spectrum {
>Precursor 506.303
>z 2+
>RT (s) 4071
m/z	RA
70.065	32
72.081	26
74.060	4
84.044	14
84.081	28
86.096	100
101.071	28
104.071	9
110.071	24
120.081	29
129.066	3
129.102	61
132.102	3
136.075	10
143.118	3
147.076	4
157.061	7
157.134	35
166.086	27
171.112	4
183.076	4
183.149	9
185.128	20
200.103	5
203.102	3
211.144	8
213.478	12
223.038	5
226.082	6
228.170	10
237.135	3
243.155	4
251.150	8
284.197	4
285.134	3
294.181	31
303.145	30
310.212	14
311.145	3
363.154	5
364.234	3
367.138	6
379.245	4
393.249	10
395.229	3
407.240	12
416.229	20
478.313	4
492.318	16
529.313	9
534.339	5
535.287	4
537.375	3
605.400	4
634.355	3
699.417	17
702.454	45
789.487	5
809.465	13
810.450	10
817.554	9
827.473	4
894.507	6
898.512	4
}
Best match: LAQGLILHF, fair / LAQGLLLHF, speculative
The sequence fits with Ile and with Leu.
Identified fragments for the first candidate: [(166.09, "y1"), (303.15, "y2"), (416.23, "y3"), (529.31, "y4"), (699.42, "y6"), (827.47, "y7"), (898.51, "y8"), (185.13, "b2"), (285.13, "y2-H2O"), (810.45, "y7-NH3"), (157.13, "a2"), (284.20, "int(GLI)"), (364.23, "int(ILH)"), (84.04, "immonium Q-NH3"), (86.10, "immonium L/I"), (101.07, "immonium Q"), (110.07, "immonium H"), (120.08, "immonium F")]

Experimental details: Species listed for the study: Homo sapiens and Human immunodeficiency virus 1. Sample conditions: strain: CD4.221-C*12:02; material: B lymphoblastoid cells; treatment: HIV-1 NL4-3 PolV472A infection; genotype: virus Pol V472A mutant; time: 3 days post infection; extract: HLA class I peptides (W6/32 immunoprecipitation); fraction: even fraction pool. Sample preparation did not include digestion with a protease. Mass spectrometer used: Q Exactive HF.